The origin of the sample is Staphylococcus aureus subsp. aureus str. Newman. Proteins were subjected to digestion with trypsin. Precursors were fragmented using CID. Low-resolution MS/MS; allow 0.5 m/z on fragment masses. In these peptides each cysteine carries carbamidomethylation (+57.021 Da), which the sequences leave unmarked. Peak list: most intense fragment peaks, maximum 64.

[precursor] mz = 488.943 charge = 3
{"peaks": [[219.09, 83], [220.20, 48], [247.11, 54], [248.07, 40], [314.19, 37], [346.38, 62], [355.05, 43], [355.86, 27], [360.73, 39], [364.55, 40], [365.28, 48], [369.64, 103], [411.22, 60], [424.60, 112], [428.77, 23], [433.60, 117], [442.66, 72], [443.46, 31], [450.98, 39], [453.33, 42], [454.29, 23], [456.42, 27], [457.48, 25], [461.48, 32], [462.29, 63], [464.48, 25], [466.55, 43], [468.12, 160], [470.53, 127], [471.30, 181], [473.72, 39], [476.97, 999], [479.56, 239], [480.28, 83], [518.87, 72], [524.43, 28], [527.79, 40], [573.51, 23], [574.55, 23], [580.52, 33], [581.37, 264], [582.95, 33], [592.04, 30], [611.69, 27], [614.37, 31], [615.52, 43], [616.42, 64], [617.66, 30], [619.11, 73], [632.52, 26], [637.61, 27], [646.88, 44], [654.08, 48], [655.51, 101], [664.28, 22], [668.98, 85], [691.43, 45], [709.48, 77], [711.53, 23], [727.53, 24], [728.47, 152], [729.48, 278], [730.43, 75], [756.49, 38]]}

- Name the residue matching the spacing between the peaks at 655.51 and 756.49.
  Measured gap 100.98 versus residue mass 101.05: a match to threonine (T).

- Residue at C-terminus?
  Lysine, K.

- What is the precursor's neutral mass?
  That works out to 1463.807 Da: (m/z − 1.00728) × 3.

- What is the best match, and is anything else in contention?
  K[+8.0142]GGVFGTTQGLQQK[+8.0142]
ID confidence: 99%
Runners-up: none

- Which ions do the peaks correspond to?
  y3 at 411.22, b10++ at 471.30, b5-NH3 at 480.28, y4 at 524.43, y5 at 581.37, b7 at 655.51, y6 at 709.48, b8 at 756.49

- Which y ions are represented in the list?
  y3, y4, y5 and y6.

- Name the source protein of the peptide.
  Pyruvate dehydrogenase E1 component subunit beta (NWMN_1422, A0A0H3KGN6), residues 34 to 47.

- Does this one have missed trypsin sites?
  Missed sites: 0.

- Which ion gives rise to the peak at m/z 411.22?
  The signal at m/z 411.22 corresponds to y3, namely the last 3 residues (QQK), charge 1+.